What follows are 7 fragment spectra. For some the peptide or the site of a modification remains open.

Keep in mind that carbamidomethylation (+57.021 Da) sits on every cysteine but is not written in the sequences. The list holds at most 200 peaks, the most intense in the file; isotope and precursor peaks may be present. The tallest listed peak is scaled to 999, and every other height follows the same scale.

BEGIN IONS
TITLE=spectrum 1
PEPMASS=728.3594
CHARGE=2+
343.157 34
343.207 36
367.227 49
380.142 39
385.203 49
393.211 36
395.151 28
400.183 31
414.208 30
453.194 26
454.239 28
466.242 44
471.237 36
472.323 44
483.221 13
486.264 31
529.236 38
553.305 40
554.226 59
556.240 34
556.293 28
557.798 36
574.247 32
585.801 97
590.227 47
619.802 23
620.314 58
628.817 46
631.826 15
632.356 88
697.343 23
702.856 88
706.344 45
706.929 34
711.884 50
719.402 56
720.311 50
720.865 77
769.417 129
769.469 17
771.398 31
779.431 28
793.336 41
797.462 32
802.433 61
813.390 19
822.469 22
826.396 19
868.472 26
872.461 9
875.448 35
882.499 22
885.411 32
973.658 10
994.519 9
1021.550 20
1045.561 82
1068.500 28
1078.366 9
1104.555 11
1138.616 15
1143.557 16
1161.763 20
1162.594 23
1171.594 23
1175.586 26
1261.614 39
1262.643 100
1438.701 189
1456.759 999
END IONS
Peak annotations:
472.323	y4
632.356	y5
769.417	y6
882.499	y7
1045.561	y8
1143.557	y9-NH3
Candidates:
  GHTDYIHCLALR, fairly confident
Matched intensity: 10%
From protein: THO complex subunit 6 homolog (Thoc6, Q5U4D9)
Neutral mass: 1454.704 Da

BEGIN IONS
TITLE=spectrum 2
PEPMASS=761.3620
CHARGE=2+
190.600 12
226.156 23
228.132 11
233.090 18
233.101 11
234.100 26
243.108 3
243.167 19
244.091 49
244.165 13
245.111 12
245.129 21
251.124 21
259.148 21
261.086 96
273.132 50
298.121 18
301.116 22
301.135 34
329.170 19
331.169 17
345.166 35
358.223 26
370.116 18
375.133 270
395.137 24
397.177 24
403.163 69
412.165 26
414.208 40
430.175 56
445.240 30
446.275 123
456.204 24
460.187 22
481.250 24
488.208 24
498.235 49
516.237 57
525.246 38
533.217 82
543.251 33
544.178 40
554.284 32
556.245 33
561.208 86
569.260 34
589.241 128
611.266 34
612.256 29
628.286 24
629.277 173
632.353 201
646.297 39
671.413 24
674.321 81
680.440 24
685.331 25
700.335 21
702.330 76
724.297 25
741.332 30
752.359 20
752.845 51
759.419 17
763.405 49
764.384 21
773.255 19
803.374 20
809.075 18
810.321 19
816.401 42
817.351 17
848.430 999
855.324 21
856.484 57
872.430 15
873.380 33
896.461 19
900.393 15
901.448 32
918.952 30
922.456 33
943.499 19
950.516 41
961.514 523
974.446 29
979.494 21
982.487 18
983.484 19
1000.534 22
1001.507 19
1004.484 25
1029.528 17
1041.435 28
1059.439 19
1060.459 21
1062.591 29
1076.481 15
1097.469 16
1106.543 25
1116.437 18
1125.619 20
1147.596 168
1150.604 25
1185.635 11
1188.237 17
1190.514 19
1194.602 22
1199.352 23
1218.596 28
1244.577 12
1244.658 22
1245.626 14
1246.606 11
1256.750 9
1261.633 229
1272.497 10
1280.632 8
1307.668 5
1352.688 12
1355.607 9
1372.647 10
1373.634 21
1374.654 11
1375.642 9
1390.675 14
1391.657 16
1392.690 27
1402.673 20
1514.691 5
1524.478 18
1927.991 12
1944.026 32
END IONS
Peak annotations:
446.275	y3
632.353	y4
848.430	y6
961.514	y7
1147.596	y8
1261.633	y9
1390.675	y10
261.086	b2
375.133	b3
561.208	b4
243.167	y2-NH3
943.499	y7-H2O
1373.634	y10-NH3
544.178	b4-NH3
533.217	a4
752.359	p-H2O^2
752.845	p-NH3^2
244.091	EN internal
403.163	SEW internal
543.251	ENWL internal
589.241	SEWW internal
Candidates:
  MENWLSEWWLK, confident
Matched intensity: 53%
From protein: Carnitine O-acetyltransferase (Crat, P47934)
Neutral mass: 1520.709 Da

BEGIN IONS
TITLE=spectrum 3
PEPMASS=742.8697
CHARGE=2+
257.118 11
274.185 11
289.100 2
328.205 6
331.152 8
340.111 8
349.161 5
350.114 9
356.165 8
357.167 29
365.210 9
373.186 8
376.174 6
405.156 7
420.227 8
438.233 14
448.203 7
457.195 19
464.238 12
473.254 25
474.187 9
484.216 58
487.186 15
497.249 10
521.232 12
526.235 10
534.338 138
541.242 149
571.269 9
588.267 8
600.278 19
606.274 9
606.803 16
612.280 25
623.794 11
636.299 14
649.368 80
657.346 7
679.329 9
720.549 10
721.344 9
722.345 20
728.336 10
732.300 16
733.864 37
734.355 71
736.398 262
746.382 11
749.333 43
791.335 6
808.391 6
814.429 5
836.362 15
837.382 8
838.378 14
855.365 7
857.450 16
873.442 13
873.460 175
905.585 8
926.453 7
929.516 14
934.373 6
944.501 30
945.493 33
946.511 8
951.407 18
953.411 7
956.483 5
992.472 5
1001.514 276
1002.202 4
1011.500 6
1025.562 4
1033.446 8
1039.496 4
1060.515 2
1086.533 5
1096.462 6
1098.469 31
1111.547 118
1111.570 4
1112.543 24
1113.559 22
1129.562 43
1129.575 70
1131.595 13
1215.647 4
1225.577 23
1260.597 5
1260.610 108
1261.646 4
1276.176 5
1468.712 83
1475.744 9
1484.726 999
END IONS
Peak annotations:
274.185	y2
534.338	y4
649.368	y5
736.398	y6
873.460	y7
944.501	y8
1001.514	y9
1129.575	y10
1260.610	y11
356.165	b3
484.216	b4
541.242	b5
612.280	b6
749.333	b7
836.362	b8
951.407	b9
1098.469	b10
606.274	b11^2
464.238	y8-NH3^2
1111.547	y10-H2O
732.300	b7-NH3
934.373	b9-NH3
721.344	a7
733.864	p-H2O^2
734.355	p-NH3^2
1484.726	p
1112.543	y10-H2O+i
Candidates:
  (pyro)-QIMQGAHSDFIVR, confident
Matched intensity: 78%
From protein: cGMP-dependent protein kinase 1 (Prkg1, P0C605)
Neutral mass: 1483.725 Da

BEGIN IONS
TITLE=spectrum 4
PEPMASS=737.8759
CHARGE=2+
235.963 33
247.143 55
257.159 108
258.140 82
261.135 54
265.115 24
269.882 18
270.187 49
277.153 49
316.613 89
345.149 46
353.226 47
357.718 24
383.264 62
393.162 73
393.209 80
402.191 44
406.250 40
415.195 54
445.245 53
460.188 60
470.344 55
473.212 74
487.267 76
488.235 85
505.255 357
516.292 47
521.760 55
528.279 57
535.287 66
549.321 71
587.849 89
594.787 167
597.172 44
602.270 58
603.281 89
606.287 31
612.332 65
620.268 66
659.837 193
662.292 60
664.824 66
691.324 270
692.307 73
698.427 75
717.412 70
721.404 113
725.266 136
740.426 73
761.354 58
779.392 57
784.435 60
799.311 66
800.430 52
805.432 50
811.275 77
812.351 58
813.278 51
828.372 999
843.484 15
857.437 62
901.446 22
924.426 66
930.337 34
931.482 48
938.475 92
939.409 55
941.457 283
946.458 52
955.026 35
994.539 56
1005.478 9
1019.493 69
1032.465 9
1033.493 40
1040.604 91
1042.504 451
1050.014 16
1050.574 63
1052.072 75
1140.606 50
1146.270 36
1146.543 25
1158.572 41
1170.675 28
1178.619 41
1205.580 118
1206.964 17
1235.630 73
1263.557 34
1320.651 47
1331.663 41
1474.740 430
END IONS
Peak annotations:
505.255	y4
620.268	y5
691.324	y6
828.372	y7
941.457	y8
1042.504	y9
521.760	y9^2
1205.580	y10
603.281	y10^2
659.837	y11^2
270.187	b3
784.435	b7
488.235	y4-NH3
602.270	y5-H2O
924.426	y8-NH3
594.787	y10-NH3^2
516.292	b5-H2O
1474.740	p
277.153	LY internal
Candidates:
  GVLYTIHADSWGR, confident
Matched intensity: 49%
From protein: Protein-glucosylgalactosylhydroxylysine glucosidase (Pgghg, Q8BP56)
Neutral mass: 1473.737 Da

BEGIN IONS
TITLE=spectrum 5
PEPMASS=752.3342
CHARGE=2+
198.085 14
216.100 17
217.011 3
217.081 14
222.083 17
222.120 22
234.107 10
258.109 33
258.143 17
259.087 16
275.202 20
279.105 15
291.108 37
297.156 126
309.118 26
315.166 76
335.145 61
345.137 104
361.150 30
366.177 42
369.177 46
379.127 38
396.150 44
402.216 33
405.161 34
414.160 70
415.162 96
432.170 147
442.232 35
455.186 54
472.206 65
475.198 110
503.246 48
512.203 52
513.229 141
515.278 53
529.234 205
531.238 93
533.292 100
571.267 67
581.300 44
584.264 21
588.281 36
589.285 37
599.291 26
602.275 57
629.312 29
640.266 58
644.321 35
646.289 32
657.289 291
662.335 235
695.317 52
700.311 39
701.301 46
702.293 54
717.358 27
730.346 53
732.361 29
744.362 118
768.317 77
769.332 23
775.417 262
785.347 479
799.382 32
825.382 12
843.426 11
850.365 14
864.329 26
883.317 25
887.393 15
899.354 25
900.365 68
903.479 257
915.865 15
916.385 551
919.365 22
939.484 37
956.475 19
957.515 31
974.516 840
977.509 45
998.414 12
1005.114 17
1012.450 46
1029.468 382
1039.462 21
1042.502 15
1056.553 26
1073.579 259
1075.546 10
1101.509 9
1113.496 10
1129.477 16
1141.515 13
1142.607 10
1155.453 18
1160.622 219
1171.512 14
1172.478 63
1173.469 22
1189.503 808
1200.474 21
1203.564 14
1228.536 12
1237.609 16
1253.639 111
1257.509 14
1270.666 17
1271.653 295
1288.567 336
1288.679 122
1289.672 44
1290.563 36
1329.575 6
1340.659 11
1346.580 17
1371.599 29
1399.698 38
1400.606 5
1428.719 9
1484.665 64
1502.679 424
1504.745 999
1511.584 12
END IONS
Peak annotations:
335.145	y2
472.206	y3
529.234	y4
657.289	y5
785.347	y6
916.385	y7
1029.468	y8
1189.503	y9
1288.567	y10
695.317	y11^2
216.100	b2
315.166	b3
475.198	b4
588.281	b5
455.186	y3-NH3
512.203	y4-NH3
640.266	y5-NH3
768.317	y6-NH3
899.354	y7-NH3
1012.450	y8-NH3
1172.478	y9-NH3
1371.599	y11-H2O
198.085	b2-H2O
297.156	b3-H2O
701.301	b6-H2O
702.293	b6-NH3
405.161	CLM internal
Candidates:
  NTVCLMQQGHCR, confident
Matched intensity: 37%
Neutral mass: 1502.654 Da

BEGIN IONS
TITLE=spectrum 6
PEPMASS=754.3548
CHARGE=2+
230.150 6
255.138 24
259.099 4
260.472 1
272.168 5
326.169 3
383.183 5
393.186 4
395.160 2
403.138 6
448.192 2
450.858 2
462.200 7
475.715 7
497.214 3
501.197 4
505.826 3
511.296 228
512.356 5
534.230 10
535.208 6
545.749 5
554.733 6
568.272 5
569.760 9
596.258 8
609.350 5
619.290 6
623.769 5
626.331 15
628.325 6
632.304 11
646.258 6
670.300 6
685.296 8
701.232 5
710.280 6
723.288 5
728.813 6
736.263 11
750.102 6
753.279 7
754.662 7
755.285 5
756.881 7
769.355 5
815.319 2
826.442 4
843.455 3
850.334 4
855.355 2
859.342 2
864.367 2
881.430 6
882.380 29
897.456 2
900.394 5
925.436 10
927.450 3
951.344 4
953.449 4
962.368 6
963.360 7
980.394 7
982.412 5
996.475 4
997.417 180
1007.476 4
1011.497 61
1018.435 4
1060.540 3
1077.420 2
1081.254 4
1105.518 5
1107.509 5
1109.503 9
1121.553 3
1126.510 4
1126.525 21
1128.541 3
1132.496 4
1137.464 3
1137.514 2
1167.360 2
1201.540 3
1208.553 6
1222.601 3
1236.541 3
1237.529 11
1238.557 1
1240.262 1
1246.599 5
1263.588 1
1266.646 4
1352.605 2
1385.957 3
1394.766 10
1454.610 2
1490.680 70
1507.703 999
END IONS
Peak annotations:
272.168	y2
511.296	y5
626.331	y6
897.456	y8
1011.497	y9
1126.525	y10
1263.588	y11
632.304	y11^2
497.214	b4
882.380	b7
997.417	b8
1236.541	b11
1109.503	y10-NH3
864.367	b7-H2O
980.394	b8-NH3
1208.553	a11
1507.703	p
Candidates:
  MLHDNRDDPAAPR, fairly confident
Matched intensity: 77%
From protein: PDZ and LIM domain protein 3 (Pdlim3, O70209)
Neutral mass: 1506.695 Da

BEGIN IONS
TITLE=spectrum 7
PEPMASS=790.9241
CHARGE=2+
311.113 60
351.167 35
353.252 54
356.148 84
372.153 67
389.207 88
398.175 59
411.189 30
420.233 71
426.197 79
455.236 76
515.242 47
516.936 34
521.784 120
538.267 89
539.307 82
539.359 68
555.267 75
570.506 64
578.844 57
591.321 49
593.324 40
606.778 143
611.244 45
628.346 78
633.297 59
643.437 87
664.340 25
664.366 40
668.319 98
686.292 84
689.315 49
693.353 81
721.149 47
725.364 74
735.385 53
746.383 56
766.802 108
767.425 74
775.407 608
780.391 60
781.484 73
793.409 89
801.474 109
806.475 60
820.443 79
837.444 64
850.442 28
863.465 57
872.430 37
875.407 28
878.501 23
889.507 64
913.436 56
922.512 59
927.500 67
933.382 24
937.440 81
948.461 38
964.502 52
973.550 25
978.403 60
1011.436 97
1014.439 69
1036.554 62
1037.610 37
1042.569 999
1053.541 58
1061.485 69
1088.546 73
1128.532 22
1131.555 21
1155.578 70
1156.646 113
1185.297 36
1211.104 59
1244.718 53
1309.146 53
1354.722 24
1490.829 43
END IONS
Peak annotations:
775.407	y6
1042.569	y9
521.784	y9^2
426.197	b3
693.353	b6
927.500	y8-H2O
593.324	PGIPEV internal
Candidates:
  VYYLPGIPEVFQR, leaning
Neutral mass: 1579.834 Da

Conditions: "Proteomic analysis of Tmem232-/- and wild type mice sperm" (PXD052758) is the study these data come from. The sample material stems from Mus musculus. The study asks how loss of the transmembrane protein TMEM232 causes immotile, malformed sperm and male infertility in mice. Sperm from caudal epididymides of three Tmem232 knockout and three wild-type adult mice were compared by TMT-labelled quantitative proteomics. Proteolysis was carried out with trypsin. The instrument was timsTOF Pro. Peaks come from MaxQuant's processed lists, in which most multiply charged fragments are given as 1+.